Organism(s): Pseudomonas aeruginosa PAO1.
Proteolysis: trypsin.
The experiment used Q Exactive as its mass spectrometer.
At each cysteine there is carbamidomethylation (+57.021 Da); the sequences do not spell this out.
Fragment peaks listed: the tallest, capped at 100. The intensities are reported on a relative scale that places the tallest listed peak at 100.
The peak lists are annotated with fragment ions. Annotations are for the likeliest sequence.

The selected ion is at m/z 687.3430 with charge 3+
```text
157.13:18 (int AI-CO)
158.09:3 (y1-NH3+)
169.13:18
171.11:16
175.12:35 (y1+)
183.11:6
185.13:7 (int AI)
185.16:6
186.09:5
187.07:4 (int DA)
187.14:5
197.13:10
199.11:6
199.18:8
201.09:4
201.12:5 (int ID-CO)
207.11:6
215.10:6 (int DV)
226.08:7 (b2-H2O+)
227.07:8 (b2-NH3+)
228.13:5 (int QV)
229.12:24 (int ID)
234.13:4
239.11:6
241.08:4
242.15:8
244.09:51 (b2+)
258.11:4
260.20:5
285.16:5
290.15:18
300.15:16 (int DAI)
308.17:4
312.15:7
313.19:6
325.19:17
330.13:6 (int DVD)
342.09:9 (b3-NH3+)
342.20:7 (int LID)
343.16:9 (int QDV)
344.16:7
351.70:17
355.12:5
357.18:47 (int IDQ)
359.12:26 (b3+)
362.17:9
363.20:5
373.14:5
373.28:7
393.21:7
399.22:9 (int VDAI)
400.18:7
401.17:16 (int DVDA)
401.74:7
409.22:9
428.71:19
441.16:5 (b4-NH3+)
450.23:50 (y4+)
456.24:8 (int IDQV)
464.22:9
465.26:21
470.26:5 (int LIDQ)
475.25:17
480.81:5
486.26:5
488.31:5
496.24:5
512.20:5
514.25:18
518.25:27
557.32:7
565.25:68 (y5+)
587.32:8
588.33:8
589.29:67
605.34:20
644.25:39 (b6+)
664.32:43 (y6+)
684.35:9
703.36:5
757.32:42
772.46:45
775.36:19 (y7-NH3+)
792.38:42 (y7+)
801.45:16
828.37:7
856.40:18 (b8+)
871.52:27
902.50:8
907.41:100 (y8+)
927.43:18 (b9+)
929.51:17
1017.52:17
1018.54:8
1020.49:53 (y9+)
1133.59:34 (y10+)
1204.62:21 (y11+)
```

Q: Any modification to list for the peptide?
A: No modifications to list.

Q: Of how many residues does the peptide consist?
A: 19 amino acid residues.

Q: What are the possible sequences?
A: DQDVDAIVALIDQVDSSTR
P(correct): 99%
Probably co-isolated: LGHTPVPVQLAIGAEENFVGQVDLIK (4+, m/z 686.88): b2+ 171.11, y2+ 260.20, b3+ 308.17, y3+ 373.28, b4+ 409.22, y4+ 488.31, b6+ 605.34, y7+ 772.46, y8+ 871.52